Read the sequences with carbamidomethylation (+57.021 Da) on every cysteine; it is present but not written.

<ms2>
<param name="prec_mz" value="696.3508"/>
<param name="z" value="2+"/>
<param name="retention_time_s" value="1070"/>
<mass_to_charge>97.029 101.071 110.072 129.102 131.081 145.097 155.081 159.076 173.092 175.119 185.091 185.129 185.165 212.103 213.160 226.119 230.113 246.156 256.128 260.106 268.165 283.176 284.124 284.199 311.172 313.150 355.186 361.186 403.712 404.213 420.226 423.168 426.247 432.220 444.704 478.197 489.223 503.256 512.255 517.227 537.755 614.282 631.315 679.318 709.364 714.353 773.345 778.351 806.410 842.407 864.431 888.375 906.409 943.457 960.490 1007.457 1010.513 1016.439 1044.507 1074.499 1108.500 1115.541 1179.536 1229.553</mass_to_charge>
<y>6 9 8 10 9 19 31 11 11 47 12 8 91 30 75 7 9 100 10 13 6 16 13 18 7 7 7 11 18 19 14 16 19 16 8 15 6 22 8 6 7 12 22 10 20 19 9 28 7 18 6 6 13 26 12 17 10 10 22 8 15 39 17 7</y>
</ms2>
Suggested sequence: VLATTQM(ox)QAADAR
How sure: 0.99
Formula: C56H98N18O21S | Mass error: -0.3 ppm | Share of listed intensity explained: 68% | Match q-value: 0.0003 | Protein: Aminopeptidase N (ANPEP, P79143) | Species: Canis lupus | Observed mass: 1390.687 Da | Order taken from the database: V1-L2
Assigned peaks: {"y1": 175.119, "y2": 246.156, "y3": 361.186, "y4": 432.220, "y5": 503.256, "y6": 631.315, "y7": 778.351, "y8": 906.409, "y9": 1007.457, "y10": 1108.500, "y11": 1179.536, "b2": 213.160, "b3": 284.199, "b9": 960.490, "y7-64": 714.353, "y8-64": 842.407, "y8-18^2+": 444.704, "y10-64": 1044.507, "y11-64": 1115.541, "b9-17": 943.457, "a2": 185.165, "internal AT-28": 145.097, "internal AT-18": 155.081, "internal AT": 173.092, "internal LA": 185.129, "internal TQ-18": 212.103, "internal TQ": 230.113, "internal TTQM(ox)": 478.197, "Imm-Q": 101.071}

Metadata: Sampled organism(s): Canis lupus familiaris. The sample: strain: adipose-derived mesenchymal stem cells; material: secretome (conditioned culture medium); health: healthy donor; medium: serum-free DMEM low glucose, 48 h; extract: TCA/deoxycholate protein precipitation, trypsin digest. For digestion, trypsin was used. The experiment used Q Exactive Plus as its mass spectrometer.